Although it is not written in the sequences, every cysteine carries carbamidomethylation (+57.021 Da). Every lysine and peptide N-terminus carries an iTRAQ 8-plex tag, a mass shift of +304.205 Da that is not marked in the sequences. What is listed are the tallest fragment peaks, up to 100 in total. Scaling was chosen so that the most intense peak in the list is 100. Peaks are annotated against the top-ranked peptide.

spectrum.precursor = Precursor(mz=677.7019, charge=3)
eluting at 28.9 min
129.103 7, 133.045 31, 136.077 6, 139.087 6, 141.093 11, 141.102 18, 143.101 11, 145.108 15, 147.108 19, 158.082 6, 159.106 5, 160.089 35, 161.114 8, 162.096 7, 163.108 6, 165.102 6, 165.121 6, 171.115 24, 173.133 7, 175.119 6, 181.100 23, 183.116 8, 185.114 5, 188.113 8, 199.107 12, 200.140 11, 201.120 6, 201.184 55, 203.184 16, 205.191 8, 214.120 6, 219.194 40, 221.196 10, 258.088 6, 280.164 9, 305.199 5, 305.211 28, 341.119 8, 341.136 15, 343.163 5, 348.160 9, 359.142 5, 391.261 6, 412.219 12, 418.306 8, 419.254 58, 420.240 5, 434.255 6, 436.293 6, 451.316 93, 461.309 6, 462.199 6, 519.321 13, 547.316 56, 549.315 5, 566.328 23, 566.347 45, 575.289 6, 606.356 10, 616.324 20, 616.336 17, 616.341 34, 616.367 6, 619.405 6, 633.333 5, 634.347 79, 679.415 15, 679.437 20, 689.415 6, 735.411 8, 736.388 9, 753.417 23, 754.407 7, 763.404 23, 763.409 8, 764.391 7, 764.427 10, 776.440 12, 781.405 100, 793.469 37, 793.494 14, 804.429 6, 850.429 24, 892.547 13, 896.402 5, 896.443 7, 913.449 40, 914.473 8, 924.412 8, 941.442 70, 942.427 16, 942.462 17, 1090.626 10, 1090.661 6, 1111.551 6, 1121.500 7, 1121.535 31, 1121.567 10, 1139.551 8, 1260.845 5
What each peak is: {"y1 +K": 451.32, "y2 +D": 566.35, "y3 +L": 679.44, "y4 +N": 793.47, "y5 +V": 892.55, "y7 +PT": 1090.63, "b1 +N": 419.25, "b2 +Q": 547.32, "b3 +S": 634.35, "b4 +F": 781.41, "b5 +C": 941.44, "b7 +PT": 1139.55, "y2-NH3": 549.32, "y4-NH3": 776.44, "b3-H2O": 616.34, "b4-H2O": 763.40, "b4-NH3": 764.39, "b5-NH3": 924.41, "b7-H2O": 1121.54, "a1": 391.26, "a2": 519.32, "a3": 606.36, "a4": 753.42, "a5": 913.45, "a7": 1111.55, "internal PT": 199.11, "internal VN": 214.12, "internal CP": 258.09, "internal NLD": 343.16, "internal PTVN": 412.22, "whole tag": 305.21}
Peptide: NQSFCPTVNLDK, very likely
Elemental formula: C74[13C]14H143N23[15N]2O27S; Monoisotopic mass: 2030.0716 Da; Matched intensity: 52%; Backbone bonds with an ion: 10 of 11

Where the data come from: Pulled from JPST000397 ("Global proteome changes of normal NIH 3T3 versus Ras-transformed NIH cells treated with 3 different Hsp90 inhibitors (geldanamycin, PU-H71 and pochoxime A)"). This one is from Mus musculus. Cleavage enzyme: trypsin. MS used: TripleTOF 5600.